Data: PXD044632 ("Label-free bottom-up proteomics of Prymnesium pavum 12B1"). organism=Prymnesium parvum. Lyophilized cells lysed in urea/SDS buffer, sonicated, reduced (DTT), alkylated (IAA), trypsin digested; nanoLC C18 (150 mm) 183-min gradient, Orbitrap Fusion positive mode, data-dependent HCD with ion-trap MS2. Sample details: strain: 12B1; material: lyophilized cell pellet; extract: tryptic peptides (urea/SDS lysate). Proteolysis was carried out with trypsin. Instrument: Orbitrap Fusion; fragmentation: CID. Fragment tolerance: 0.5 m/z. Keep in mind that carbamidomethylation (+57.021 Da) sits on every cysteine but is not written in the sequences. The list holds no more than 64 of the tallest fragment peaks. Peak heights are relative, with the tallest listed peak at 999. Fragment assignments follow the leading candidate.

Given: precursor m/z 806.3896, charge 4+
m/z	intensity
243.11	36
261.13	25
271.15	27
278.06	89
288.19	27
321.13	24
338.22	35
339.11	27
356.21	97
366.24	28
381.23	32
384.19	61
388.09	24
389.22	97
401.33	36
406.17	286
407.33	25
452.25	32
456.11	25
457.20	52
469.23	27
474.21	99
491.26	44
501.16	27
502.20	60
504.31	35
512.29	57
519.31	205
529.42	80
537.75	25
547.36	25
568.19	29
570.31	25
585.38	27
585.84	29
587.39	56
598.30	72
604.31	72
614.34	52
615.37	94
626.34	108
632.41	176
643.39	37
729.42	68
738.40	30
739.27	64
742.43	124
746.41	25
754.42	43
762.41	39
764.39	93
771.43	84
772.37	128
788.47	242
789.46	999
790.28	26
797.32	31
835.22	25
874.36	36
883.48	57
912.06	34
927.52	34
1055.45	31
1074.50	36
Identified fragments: 381.23 is y3 | 452.25 is y4 | 739.27 is y7 | 927.52 is y9 | 1055.45 is y11 | 883.48 is y19²⁺ | 912.06 is y20²⁺ | 742.43 is b7 | 789.46 is y27-H2O³⁺ or b27-H2O³⁺
Sequences that fit: {"KKPTSSLPSGGEGSSGPPTDGAATGASTSEAAPHK": "fairly high, 90%"}
Molecular formula: C133H216N40O53 | Calculated mass: 3221.5436 Da | Error: -4.4 ppm | Cleavages seen: 8 of 34 | From protein: H15 domain-containing protein (AB1Y20_017458, A0AB34JLU8) | Organism: Prymnesium parvum | Measured neutral mass: 3221.529 Da